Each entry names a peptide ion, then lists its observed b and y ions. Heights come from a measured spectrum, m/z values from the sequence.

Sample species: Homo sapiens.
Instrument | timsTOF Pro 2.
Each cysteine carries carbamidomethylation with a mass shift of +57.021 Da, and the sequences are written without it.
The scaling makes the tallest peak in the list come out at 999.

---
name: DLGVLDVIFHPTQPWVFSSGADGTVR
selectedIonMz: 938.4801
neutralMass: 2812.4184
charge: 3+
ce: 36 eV
mz: [229.118,286.140,385.208,425.207,432.257,498.292,498.741,547.283,548.275,613.319,618.321,641.315,654.353,675.342,689.841,712.388,718.383,762.374,825.472,849.406,859.949,909.483,921.450,972.540,983.017,994.984,996.474,1026.533,1051.526,1095.543,1098.560,1101.061,1109.599,1158.574,1206.652,1215.116,1281.622,1293.161,1307.699,1378.675,1435.758]
intensity: [215,457,999,346,398,353,307,242,157,300,189,157,65,209,327,255,163,418,568,307,287,320,163,268,411,176,575,542,235,137,144,65,65,359,65,392,183,72,607,242,72]
assignment: ["b2","b3","b4","y9++","y4","b5","y10++","y5","y11++","b6","y6","y12++","b12++","y7","y13++","b7","b13++","y8","b8","y9","b15++","b16++","y17++","b9","b17++","y18++","y10","b18++","y19++","y11","b20++","y20++","b10","y21++","b11","y22++","y12","y24++","b12","y13","b13"]

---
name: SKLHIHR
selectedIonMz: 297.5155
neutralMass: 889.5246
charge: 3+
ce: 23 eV
mz: [281.664,312.178,425.262,562.321,579.361,675.405]
intensity: [210,999,436,639,83,255]
assignment: ["y4++","y2","y3","y4","b5","y5"]

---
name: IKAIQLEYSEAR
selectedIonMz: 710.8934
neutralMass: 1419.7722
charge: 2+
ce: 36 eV
mz: [242.186,246.156,462.231,554.366,625.294,667.450,754.337,867.421,995.479,1108.563,1175.631,1179.600]
intensity: [310,85,356,85,999,287,225,434,217,93,85,380]
assignment: ["b2","y2","y4","b5","y5","b6","y6","y7","y8","y9","b10","y10"]

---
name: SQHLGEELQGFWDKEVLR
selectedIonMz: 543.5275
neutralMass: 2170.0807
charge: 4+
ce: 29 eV
mz: [288.203,353.157,380.222,387.271,447.719,466.241,473.261,516.314,523.262,546.795,575.306,613.794,639.336,644.409,652.305,695.878,759.436,764.347,781.348,894.432,945.515,1149.605,1226.580]
intensity: [406,999,423,500,457,508,813,576,390,483,787,178,85,178,186,381,466,237,102,517,296,93,85]
assignment: ["y2","b3","y6++","y3","b8++","b4","y7++","y4","b5","y8++","y9++","b11++","y10++","y5","b6","y11++","y6","b13++","b7","b8","y7","y9","b11"]

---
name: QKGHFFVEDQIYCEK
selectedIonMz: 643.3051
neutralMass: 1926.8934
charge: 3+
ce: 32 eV
mz: [276.155,373.193,436.186,487.248,544.762,599.249,608.791,712.333,739.337,745.378,836.377,840.392,900.425,955.419,973.489,1084.462,1088.516,1183.530,1330.598]
intensity: [252,373,551,271,635,999,355,401,345,93,420,318,336,224,215,112,401,224,205]
assignment: ["y2","b6++","y3","b8++","b9++","y4","b10++","y5","y11++","b6","y13++","y6","y14++","y7","b8","y8","b9","y9","y10"]